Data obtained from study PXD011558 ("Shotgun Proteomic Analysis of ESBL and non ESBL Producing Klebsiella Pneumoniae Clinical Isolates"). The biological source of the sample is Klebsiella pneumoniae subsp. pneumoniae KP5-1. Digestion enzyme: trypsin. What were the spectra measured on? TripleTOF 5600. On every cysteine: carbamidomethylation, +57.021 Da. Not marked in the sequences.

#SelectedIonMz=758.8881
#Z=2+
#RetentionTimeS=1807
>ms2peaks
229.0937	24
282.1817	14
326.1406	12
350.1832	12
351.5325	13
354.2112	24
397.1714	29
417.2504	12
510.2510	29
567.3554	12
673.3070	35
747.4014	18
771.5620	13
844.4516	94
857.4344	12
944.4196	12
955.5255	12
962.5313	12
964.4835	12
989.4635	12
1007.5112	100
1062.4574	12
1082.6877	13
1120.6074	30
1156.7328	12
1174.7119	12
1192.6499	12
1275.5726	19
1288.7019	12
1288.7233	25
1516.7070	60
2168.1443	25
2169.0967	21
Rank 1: NNPAIYPPADVFAK (high, 90%)
Mods: none; Chemical formula: C71H105N17O20; Theoretical neutral mass: 1515.7722 Da; Mass error: -6.9 ppm; Intensity explained: 53%; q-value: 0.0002; Measured neutral mass: 1515.762 Da
Labelled peaks:
b2 229.0937
internal PAI 282.1817
b3 326.1406
b4 397.1714
b5 510.2510
b6 673.3070
y7 747.4014
y8 844.4516
y9-H2O 989.4635
y9 1007.5112
y10 1120.6074
y12 1288.7019